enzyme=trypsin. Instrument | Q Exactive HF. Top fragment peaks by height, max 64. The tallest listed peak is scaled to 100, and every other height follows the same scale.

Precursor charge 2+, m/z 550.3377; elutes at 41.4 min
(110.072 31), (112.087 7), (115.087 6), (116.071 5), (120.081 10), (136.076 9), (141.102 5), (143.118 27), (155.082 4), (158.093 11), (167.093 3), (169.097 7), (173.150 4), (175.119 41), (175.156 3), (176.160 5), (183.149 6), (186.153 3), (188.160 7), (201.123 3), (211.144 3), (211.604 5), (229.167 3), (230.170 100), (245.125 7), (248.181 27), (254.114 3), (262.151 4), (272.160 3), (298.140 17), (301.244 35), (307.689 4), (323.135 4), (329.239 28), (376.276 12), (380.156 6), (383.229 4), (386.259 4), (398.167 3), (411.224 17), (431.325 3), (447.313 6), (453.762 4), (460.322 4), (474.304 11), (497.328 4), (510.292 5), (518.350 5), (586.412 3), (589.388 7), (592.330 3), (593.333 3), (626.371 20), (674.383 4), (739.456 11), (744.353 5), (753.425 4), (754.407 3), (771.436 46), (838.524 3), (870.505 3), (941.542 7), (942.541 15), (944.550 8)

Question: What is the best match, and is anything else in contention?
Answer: [TMT6plex]-VPAELVSR (prob. 99%)

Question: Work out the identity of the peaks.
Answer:
112.09: Imm-R-NH3
158.09: y1-NH3
175.12: y1
230.17: intact tag
245.13: y2-NH3
262.15: y2
298.14: internal PAE
301.24: a1
329.24: b1
411.22: internal PAEL
474.30: y4
497.33: b3
510.29: internal PAELV
626.37: b4
674.38: y6
739.46: b5
753.43: y7-H2O
754.41: y7-NH3
771.44: y7
838.52: b6

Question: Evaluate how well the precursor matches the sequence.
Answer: Compared with the calculated m/z (550.3373), the error amounts to +0.8 ppm.

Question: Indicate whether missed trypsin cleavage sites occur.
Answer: Count: 0.

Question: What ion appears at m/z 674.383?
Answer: The peak at m/z 674.383 is assigned to y6, which represents the last 6 residues (AELVSR), charge 1+.

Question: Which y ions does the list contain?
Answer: y1, y2, y4, y6 and y7.